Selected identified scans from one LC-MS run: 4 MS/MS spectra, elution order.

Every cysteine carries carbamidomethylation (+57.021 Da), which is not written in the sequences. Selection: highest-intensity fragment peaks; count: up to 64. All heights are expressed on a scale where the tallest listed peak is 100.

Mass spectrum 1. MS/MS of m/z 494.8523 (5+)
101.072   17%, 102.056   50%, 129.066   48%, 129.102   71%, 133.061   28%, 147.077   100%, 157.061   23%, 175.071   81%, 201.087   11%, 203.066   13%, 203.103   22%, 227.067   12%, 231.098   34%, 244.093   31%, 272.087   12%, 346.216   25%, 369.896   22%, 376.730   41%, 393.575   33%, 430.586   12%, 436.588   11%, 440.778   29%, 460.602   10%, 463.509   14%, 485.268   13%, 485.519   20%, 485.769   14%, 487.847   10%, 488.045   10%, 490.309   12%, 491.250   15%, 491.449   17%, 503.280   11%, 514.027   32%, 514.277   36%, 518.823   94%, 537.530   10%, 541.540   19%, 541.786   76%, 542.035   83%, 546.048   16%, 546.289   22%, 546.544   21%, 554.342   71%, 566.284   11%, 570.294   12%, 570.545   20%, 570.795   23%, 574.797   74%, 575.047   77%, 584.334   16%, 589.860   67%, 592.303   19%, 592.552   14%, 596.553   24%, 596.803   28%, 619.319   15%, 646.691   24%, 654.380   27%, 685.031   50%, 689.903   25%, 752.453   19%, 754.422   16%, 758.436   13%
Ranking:
1. SSDQDSTNKEAEAAGVKPAGVRPR: confident, 99%
Error: +1.7 ppm; Observed mass: 2469.225 Da
Fragment annotation: imm. Q at 101.07, imm. E at 102.06, int AG at 129.07, a2 at 147.08, b2-H2O at 157.06, b2 at 175.07, int EA at 201.09, int SD at 203.07, int DQ at 244.09, b3-H2O at 272.09, y10^3 at 346.22, y11^3 at 369.90, y7^2 at 376.73, y12^3 at 393.58, y13^3 at 436.59, y8^2 at 440.78, y9^2 at 490.31, precursor-H2O^5 at 491.25, precursor-NH3^5 at 491.45, y15^3 at 503.28, y10^2 at 518.82, y11^2 at 554.34, y12^2 at 589.86, y19^3 at 646.69, y13^2 at 654.38, y20^3 at 685.03, y14^2 at 689.90, y7 at 752.45, y15^2 at 754.42

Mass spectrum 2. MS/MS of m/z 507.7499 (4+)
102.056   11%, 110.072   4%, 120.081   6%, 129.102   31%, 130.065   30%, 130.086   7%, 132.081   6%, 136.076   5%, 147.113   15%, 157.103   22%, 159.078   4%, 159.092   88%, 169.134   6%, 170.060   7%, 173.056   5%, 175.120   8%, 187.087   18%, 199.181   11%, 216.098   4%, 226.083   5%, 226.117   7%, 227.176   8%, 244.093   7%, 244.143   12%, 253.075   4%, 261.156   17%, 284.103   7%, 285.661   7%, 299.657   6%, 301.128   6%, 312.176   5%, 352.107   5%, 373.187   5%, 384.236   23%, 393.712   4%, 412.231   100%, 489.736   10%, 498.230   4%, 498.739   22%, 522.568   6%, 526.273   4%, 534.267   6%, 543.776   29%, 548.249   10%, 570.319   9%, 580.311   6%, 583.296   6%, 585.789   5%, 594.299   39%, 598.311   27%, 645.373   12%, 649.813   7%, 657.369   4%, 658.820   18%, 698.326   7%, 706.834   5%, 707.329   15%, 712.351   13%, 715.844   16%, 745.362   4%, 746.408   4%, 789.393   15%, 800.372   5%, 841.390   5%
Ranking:
1. RSPAWNETGRQPNSWNK: confident, 99%
Error: -0.8 ppm; Observed mass: 2026.970 Da
Fragment annotation: imm. E at 102.06, y1-H2O at 129.10, y1-NH3 at 130.09, y1 at 147.11, int TG at 159.08, imm. W at 159.09, int NE-CO at 216.10, int NE-H2O at 226.08, int QP at 226.12, int NE at 244.09, b2 at 244.14, y2 at 261.16, b5^2 at 299.66, int WN at 301.13, y6^2 at 373.19, a4 at 384.24, b4 at 412.23, y4 at 534.27, y9^2 at 543.78, a5 at 570.32, y10-NH3^2 at 585.79, y10^2 at 594.30, b5 at 598.31, y11-H2O^2 at 649.81, y11^2 at 658.82, y12-H2O^2 at 706.83, y12-NH3^2 at 707.33, b6 at 712.35, y12^2 at 715.84, y6 at 745.36, y13-NH3^2 at 800.37, b7 at 841.39

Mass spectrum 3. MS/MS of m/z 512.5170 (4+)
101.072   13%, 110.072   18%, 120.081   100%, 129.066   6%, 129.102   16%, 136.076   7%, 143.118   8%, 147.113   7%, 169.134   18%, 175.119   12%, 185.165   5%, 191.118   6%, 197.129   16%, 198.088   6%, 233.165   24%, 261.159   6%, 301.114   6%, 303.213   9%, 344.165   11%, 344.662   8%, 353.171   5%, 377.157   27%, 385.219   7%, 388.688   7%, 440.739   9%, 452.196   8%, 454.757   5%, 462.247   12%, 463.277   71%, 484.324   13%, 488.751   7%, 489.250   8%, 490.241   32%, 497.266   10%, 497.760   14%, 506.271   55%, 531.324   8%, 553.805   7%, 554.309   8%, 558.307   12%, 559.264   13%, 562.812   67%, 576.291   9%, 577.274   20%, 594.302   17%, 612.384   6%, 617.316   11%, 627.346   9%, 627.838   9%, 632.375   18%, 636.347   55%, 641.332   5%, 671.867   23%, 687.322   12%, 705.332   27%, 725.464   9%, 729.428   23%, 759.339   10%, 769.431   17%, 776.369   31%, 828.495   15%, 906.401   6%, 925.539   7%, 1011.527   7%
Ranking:
1. [-17.0265]-QQHLSQAFINQHTVERK: confident, 99%
Error: -0.3 ppm; Observed mass: 2046.039 Da
Fragment annotation: imm. Q at 101.07, imm. H at 110.07, imm. F at 120.08, y1-H2O at 129.10, y1 at 147.11, int FI-CO at 233.17, int FI at 261.16, y2 at 303.21, b6-H2O^2 at 344.17, b6^2 at 353.17, b3 at 377.16, y6^2 at 385.22, b7^2 at 388.69, y7-NH3^2 at 440.74, a4 at 462.25, b4 at 490.24, y8-H2O^2 at 497.27, y8-NH3^2 at 497.76, y8^2 at 506.27, y4 at 531.32, y9-H2O^2 at 553.81, y9-H2O^2 isotope at 554.31, b5-H2O at 559.26, y9^2 at 562.81, b5 at 577.27, y10-H2O^2 at 627.35, y10-NH3^2 at 627.84, y5 at 632.38, y10^2 at 636.35, y11^2 at 671.87, b6-H2O at 687.32, b6 at 705.33, b7-NH3 at 759.34, y6 at 769.43, b7 at 776.37, y8 at 1011.53

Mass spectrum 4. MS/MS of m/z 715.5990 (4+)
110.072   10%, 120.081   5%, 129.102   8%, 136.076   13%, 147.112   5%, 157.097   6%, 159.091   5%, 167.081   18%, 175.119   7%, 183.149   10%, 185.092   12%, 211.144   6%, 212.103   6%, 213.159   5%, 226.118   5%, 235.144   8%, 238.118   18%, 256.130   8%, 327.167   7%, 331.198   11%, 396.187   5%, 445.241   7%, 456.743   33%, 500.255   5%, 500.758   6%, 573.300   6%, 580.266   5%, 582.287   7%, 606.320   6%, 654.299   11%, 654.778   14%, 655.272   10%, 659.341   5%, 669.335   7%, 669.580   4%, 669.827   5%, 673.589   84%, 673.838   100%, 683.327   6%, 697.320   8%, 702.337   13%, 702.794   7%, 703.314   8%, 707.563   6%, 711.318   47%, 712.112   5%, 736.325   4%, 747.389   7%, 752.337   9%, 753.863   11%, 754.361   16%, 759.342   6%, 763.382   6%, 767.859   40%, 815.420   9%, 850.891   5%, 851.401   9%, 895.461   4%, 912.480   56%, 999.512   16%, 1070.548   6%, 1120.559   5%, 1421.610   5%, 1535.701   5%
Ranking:
1. LPQWTHPNSMDNLPSAASPLEQNPSK: confident, 99%
Error: +0.4 ppm; Observed mass: 2858.367 Da
Fragment annotation: imm. H at 110.07, y1-H2O at 129.10, y1 at 147.11, y3-H2O^2 at 157.10, imm. W at 159.09, int PS-H2O at 167.08, a2 at 183.15, int PS at 185.09, b2 at 211.14, int PN at 212.10, int PQ at 226.12, int PSA-H2O at 238.12, int PSA at 256.13, int PSAA at 327.17, y3 at 331.20, y4 at 445.24, y8^2 at 456.74, y9^2 at 500.26, y9^2 isotope at 500.76, y5 at 573.30, int PLEQN at 582.29, b11^2 at 654.30, y6 at 702.34, b12^2 at 711.32, b13-NH3^2 at 759.34, b6 at 763.38, b13^2 at 767.86, y7 at 815.42, b15-H2O^2 at 850.89, y8 at 912.48, y9 at 999.51, y10 at 1070.55

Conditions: The material is from Homo sapiens. Experimental condition: strain: HEK293T; medium: DMEM with 10% fetal calf serum and 2 mM glutamine; method: Q Exactive, HCD, label-free. Proteins were cut into peptides with trypsin. Fragmentation was done with HCD.